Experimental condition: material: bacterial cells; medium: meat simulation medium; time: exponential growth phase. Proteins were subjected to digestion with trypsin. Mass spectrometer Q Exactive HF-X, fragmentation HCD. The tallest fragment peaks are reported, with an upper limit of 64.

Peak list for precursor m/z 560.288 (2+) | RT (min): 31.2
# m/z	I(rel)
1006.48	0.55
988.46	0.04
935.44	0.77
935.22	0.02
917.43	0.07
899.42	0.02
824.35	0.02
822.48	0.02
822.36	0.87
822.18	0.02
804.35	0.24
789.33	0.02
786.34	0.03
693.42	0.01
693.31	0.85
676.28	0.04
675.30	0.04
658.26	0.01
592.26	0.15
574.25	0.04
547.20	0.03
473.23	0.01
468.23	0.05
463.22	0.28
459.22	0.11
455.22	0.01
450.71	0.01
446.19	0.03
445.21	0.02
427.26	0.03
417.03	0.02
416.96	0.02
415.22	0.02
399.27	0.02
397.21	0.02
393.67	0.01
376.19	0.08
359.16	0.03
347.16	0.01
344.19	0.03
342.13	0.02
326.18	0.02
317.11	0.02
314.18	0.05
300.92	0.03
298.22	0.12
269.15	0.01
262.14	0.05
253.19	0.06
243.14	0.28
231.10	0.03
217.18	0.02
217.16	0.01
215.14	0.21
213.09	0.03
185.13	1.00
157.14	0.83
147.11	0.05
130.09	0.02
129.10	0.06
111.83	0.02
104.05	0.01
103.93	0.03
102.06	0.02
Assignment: IAIETESNDK (confidence 0.99)
Mods: none
Molecular formula: C46H78N12O20
Calculated mass: 1118.5455 Da
Share of listed intensity explained: 93%
Bond coverage: 9 of 9
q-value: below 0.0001
Protein match: Response regulator transcription factor (KII88_01645, A0AB35FXG9)
Protein positions: 119-128
Organism: Leuconostoc gelidum
Neutral mass: 1118.561 Da
Residues the ladder does not order: none
Fragment ions: y1 147.11; y2 262.14; y3 376.19; y4 463.22; y5 592.26; y6 693.31; y6^2 347.16; y7 822.36; y8 935.44; y8^2 468.23; y9 1006.48; b2 185.13; b3 298.22; b4 427.26; y1-H2O 129.10; y1-NH3 130.09; y3-NH3 359.16; y4-H2O 445.21; y4-NH3 446.19; y5-H2O 574.25; y6-H2O 675.30; y7-H2O 804.35; y8-H2O 917.43; y8-H2O^2 459.22; y9-H2O 988.46; a2 157.14; a4 399.27; ET-H2O internal 213.09; IE-CO internal 215.14; ET internal 231.10; IE internal 243.14; AIE internal 314.18; SND internal 317.11; IET-H2O internal 326.18; IET internal 344.19; AIET internal 415.22; IETE internal 473.23; immonium E 102.06